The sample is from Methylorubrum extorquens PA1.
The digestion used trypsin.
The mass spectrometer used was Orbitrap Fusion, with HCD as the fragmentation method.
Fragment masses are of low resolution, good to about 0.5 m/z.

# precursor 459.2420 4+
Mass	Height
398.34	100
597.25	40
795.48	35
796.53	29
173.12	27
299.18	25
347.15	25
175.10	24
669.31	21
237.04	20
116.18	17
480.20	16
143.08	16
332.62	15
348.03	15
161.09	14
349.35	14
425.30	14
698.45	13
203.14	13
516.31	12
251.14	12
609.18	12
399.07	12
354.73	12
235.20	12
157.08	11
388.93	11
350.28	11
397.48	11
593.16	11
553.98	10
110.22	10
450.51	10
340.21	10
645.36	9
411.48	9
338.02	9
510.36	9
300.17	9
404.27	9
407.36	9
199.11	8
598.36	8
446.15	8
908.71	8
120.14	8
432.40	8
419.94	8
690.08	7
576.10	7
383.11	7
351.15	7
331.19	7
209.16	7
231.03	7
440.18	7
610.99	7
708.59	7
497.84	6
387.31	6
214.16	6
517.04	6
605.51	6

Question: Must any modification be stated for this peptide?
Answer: No, nothing to report.

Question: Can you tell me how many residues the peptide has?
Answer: Residue count: 17.

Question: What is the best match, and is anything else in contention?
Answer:
- STVHIATESLPTHIGDR [99%]

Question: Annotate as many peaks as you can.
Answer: 110.22 (Imm-H); 157.08 (y1-H2O); 161.09 (a2); 175.10 (y1); 299.18 (y5^2); 347.15 (y3); 398.34 (y7^2); 425.30 (b4); 597.25 (y5); 598.36 (y5 13C); 609.18 (b6); 698.45 (y6); 795.48 (y7)

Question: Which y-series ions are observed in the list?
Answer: y1, y3, y5, y6 and y7.

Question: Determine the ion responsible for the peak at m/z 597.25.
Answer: m/z 597.25 is labelled y5, which refers to the last 5 residues (HIGDR), charge 1+.

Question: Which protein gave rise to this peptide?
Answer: Gamma carbonic anhydrase family protein (KEC54_08705, A0A2N9AUV5), residues 66 to 82.

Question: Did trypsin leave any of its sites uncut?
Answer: Missed cleavages: none.